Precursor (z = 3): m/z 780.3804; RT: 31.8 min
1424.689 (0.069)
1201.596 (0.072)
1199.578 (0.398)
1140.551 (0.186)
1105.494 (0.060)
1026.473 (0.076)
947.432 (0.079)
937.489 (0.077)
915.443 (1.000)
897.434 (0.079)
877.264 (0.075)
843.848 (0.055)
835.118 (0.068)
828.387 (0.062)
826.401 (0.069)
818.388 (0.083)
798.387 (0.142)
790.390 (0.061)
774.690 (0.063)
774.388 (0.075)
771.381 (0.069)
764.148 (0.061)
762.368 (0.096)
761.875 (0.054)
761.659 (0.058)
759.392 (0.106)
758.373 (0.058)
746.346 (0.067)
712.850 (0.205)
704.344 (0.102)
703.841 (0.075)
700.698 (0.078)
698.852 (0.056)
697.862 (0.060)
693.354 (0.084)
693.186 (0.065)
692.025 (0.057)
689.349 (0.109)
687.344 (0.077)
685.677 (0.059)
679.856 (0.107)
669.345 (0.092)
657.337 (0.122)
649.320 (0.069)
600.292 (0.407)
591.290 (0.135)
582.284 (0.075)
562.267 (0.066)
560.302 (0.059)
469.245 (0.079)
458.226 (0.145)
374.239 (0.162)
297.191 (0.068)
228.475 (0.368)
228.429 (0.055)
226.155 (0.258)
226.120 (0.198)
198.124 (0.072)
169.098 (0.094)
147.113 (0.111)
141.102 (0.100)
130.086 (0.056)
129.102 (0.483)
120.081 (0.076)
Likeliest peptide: FDHLRKEASDPQPEEADGGLK 90%
Modifications: none; Molecular formula: C100H155N29O36; Error: +0.2 ppm; Bond coverage: 8 of 20; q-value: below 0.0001; Observed mass: 2338.119 Da; Order not fixed by the main ion series: F1-R5, K6-D10, P11-Q12, A16-D17, G18-L20
Ions assigned: 147.113 y1 | 374.239 y4 | 560.302 y6 | 689.349 y7 | 818.388 y8 | 915.443 y9 | 458.226 y9^2 | 1140.551 y11 | 669.345 b5 | 1199.578 b10 | 600.292 b10^2 | 1424.689 b12 | 712.850 b12^2 | 129.102 y1-18 | 130.086 y1-17 | 897.434 y9-18 | 1026.473 y10-17 | 562.267 y11-17^2 | 591.290 b10-18^2 | 703.841 b12-18^2 | 198.124 int PQ-28 | 226.120 int PQ | 120.081 Imm-F | 704.344 b12-18^2 13C

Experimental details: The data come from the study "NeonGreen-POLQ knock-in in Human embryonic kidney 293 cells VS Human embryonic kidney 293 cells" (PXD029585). The sample material stems from Homo sapiens. Conditions of this sample: strain: HEK-293T; material: nuclear extract; extract: mNeonGreen-Trap immunoprecipitation. Digestion enzyme: trypsin. Instrument and fragmentation method: Orbitrap Exploris 480, HCD.